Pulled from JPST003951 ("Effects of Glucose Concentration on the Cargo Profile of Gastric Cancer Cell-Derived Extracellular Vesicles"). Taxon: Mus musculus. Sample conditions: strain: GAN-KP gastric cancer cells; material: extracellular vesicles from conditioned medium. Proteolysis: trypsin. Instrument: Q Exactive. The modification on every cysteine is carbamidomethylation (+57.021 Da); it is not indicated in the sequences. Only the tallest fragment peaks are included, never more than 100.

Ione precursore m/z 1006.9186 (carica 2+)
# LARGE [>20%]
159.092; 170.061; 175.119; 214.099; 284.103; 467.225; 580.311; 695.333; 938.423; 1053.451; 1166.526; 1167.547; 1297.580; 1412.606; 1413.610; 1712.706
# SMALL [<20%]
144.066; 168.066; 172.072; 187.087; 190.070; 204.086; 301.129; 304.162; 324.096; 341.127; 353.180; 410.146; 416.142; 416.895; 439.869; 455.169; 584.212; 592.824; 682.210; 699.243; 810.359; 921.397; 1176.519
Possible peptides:
1) WNGNEDMIDQDDLYER - very strong, 99%
Calculated monoisotopic mass: 2011.8218 Da; Precursor error: +0.4 ppm; Matched intensity: 81%; Cleavages seen: 12 of 15; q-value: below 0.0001; Species: Mus musculus; Stretches of unproven order: W1-N2, G3-E5
Assigned peaks:
| m/z | ion |
|---|---|
| 175.119 | y1 |
| 304.162 | y2 |
| 467.225 | y3 |
| 580.311 | y4 |
| 695.333 | y5 |
| 810.359 | y6 |
| 938.423 | y7 |
| 1053.451 | y8 |
| 1166.526 | y9 |
| 1297.580 | y10 |
| 1412.606 | y11 |
| 1712.706 | y14 |
| 301.129 | b2 |
| 921.397 | y7-NH3 |
| 284.103 | b2-NH3 |
| 341.127 | b3-NH3 |
| 455.169 | b4-NH3 |
| 584.212 | b5-NH3 |
| 699.243 | b6-NH3 |
| 172.072 | internal-NG |
| 416.142 | internal-GNED |
| 159.092 | imm. W |
| 1413.610 | y11 isotope |